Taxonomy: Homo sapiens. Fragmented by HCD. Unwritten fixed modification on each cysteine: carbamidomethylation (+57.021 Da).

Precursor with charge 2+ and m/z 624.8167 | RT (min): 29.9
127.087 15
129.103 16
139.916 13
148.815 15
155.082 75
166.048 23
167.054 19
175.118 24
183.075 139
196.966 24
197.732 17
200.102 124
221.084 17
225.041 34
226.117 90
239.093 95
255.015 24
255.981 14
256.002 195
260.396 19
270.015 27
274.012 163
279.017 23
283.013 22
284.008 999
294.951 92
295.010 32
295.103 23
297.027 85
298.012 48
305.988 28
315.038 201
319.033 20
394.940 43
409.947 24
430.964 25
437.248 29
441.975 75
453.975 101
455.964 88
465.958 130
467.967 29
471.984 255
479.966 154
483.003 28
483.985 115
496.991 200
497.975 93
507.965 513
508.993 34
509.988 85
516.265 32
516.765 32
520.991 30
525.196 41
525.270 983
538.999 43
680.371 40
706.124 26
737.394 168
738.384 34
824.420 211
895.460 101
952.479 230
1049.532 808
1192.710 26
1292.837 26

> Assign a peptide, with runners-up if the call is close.
- AQPGASGSGVYVR (99%)

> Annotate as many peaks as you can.
* 525.270 = y_11++
* 1049.532 = y_11
* 952.479 = y_10
* 824.420 = y_8
* 737.394 = y_7
* 183.075 = b_2-NH3
* 200.102 = b_2
* 895.460 = y_9
* 226.117 = PGA internal
* 680.371 = y_6
* 516.765 = y_11-H2O++ isotope
* 516.265 = y_11-H2O++
* 437.248 = y_3
* 175.118 = y_1

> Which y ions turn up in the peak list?
y1, y3, y6, y7, y8, y9, y10 and y11.

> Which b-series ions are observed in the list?
b2.